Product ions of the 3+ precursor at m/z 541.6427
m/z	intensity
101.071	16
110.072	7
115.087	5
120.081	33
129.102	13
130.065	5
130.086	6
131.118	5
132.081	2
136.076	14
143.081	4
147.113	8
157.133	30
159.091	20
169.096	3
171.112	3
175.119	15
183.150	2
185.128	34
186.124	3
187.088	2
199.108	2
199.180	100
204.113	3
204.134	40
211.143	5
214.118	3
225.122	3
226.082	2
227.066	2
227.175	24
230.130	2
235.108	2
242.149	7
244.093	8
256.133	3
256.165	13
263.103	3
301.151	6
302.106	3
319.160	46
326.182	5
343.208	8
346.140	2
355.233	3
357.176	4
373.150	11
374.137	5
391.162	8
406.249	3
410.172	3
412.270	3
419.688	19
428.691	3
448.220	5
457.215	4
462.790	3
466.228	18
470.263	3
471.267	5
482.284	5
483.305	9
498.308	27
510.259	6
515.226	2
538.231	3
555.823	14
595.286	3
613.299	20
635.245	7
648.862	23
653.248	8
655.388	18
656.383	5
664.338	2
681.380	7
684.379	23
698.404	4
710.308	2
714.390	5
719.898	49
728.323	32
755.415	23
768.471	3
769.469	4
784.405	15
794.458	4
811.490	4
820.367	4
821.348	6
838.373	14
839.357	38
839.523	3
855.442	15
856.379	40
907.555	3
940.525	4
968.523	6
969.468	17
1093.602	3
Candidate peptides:
#1 LAAAWDALIAQPARR (prob. 99%)
Modifications: none | Backbone bonds with an ion: 10 of 14 | Organism: Mus musculus | Order taken from the database: A10-R14
Fragment annotation:
101.071  Imm-Q
157.133  a2
159.091  Imm-W
175.119  y1
185.128  b2
214.118  AAA internal
256.165  b3
373.150  AWD internal
406.249  y7^2
462.790  y8^2
482.284  y4-17
498.308  y9^2
555.823  y10^2
648.862  y11^2
681.380  y6-17
684.379  y12^2
698.404  y6
719.898  y13^2
755.415  y14^2
794.458  y7-17
811.490  y7
1093.602  y10-17

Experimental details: In terms of species, the sample is from Mus musculus. The sample: genotype: wild type; material: spleen; extract: integral membrane fraction (carbonate-extracted); time: adult. Cleavage enzyme: trypsin.